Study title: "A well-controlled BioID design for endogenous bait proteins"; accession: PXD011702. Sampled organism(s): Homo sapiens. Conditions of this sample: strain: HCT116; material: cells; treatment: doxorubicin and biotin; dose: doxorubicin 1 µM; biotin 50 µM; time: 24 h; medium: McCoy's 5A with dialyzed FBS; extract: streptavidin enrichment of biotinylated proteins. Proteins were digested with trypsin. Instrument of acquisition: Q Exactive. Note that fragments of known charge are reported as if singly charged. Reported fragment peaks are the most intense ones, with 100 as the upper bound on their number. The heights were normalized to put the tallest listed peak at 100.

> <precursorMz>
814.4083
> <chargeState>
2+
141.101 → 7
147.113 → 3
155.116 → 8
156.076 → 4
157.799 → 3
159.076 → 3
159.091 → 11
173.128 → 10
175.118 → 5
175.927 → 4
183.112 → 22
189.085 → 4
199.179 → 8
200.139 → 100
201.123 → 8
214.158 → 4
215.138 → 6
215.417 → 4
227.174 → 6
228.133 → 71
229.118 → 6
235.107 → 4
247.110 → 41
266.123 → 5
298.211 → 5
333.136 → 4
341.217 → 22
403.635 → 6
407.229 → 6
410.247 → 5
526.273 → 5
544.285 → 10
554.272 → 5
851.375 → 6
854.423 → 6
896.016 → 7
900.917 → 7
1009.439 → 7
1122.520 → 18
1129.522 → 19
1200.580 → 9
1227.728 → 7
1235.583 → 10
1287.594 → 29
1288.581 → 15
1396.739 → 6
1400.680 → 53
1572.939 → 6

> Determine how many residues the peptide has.
Residue count: 14.

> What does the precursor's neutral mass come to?
It is 1626.802 Da, since (m/z − 1.00728) × 2 gives that value.

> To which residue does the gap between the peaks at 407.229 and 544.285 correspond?
Difference 137.056, in line with histidine (H) (residue mass 137.059).

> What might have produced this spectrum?
NILSASSTYFHQLF
Match confidence: high

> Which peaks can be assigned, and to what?
407.229 y3 +QLF | 544.285 y4 +H | 854.423 y6 +YF | 1129.522 y9 +SST | 1287.594 y11 +SA | 1400.680 y12 +L | 228.133 b2 +NI | 341.217 b3 +L | 526.273 y4-H2O | 200.139 a2 | 159.076 internal SA | 173.128 internal LS-CO | 183.112 internal LS-H2O | 189.085 internal ST | 199.179 internal IL-CO | 201.123 internal LS | 227.174 internal IL | 266.123 internal HQ | 333.136 internal SASS

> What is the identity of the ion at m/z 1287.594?
You are looking at y11 at m/z 1287.594, which corresponds to the last 11 residues (SASSTYFHQLF), charge 1+.

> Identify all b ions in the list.
b2 and b3.

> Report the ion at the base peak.
The peak at m/z 200.139 is assigned to a2, which represents the first 2 residues (NI), charge 1+, minus CO.